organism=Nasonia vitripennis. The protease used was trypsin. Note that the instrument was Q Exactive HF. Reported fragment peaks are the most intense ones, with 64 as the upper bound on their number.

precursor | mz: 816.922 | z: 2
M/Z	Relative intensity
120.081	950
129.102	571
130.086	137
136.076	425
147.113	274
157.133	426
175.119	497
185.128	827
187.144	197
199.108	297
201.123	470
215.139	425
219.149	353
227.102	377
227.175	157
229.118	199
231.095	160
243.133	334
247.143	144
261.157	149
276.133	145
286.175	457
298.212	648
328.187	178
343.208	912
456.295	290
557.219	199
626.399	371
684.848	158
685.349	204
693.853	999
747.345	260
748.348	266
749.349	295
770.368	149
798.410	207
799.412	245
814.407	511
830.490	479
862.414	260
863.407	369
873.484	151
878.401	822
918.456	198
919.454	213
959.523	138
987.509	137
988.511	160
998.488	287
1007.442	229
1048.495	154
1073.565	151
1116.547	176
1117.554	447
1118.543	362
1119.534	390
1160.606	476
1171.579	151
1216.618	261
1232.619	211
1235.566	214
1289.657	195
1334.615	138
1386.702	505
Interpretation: VFPESNEGFGIIPAR
Conf.: 99%
Modifications: none
Matched intensity: 34%
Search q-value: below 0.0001
Explained peaks:
y1+ 175.12
y3+ 343.21
y4+ 456.30
y6+ 626.40
y8+ 830.49
y9+ 959.52
y10+ 1073.57
y11+ 1160.61
y12+ 1289.66
y13+ 1386.70
y13++ 693.85
b2+ 247.14
b9+ 1007.44
y13-H2O++ 684.85
y13-NH3++ 685.35
a2+ 219.15
int PESNE 557.22
Imm-F 120.08